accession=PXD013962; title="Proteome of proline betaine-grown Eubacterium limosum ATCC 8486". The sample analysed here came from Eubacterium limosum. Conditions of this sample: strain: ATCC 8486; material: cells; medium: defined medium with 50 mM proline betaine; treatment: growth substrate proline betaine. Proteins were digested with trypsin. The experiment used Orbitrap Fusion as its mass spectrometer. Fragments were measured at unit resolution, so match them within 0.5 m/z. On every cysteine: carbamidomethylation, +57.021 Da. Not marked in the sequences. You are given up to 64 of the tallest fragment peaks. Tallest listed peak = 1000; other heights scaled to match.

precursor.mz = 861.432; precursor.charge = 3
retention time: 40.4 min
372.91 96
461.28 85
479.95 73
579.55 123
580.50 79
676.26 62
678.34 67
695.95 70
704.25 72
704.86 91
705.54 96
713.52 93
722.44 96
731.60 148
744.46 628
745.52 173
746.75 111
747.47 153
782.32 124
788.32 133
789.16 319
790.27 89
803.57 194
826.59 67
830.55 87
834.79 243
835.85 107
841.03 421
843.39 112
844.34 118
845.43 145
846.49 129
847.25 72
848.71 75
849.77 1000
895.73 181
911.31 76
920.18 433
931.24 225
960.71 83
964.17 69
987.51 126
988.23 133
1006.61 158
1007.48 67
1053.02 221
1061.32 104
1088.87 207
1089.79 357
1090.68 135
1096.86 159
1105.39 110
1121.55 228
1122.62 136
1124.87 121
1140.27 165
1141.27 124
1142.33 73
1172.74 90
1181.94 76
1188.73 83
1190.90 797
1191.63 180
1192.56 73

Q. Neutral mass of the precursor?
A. Result 2581.274 Da; calc: (m/z − 1.00728) × 3.

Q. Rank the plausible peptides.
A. TTTSSMIAALLHYADFDPSVSIGGK (0.99)

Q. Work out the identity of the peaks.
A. {"y8^2": 372.91, "y5": 461.28, "y13^2": 678.34, "b13^2": 695.95, "b7-18": 704.25, "b7": 722.44, "b14^2 or y21^3": 731.60, "y8": 744.46, "y8 iso1": 745.52, "b15^2": 789.16, "y15^2": 803.57, "y17^2": 895.73, "b17^2": 920.18, "y18^2": 931.24, "y19^2": 987.51, "y10": 1006.61, "y10 iso1": 1007.48, "y21^2": 1096.86, "b21^2": 1105.39, "y11": 1121.55, "y11 iso1": 1122.62, "y22^2": 1140.27, "y23^2": 1190.90}

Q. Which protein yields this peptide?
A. UDP-N-acetylmuramate--L-alanine ligase (murC, A0ABT5UVH3), residues 127 to 151.

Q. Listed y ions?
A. y5, y8, y10, y11, y13, y15, y17, y18, y19, y21, y22 and y23.

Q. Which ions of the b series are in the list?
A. b7, b13, b15, b17 and b21.